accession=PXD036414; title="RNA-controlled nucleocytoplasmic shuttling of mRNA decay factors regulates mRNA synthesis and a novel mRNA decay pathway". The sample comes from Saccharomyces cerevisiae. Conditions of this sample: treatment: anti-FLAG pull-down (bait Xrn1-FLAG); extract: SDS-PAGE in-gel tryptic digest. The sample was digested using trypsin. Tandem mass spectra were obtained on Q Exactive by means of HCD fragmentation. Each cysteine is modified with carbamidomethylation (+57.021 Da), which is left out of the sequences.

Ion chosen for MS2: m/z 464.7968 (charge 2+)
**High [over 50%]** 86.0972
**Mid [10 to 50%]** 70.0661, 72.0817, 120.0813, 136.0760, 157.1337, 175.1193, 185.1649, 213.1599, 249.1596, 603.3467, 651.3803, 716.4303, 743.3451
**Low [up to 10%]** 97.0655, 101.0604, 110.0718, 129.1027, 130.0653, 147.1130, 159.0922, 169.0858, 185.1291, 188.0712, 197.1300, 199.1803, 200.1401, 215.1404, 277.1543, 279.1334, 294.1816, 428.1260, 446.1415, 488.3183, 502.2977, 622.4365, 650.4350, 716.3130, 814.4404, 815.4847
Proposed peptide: IVLTLVDR - 99%
Precursor error: +4.0 ppm
Backbone bonds with an ion: 4 of 7
Protein match: Vacuolar protein sorting-associated protein 35 (VPS35, P34110)
Position in protein: 279-286
Species: Saccharomyces cerevisiae
Precursor neutral mass: 927.579 Da
Peak annotations:
imm V: 72.0817
imm L/I: 86.0972
y1: 175.1193
a2: 185.1649
internal LT-H2O: 197.1300
b2: 213.1599
internal LT: 215.1404
y4: 502.2977
y5: 603.3467
y6: 716.4303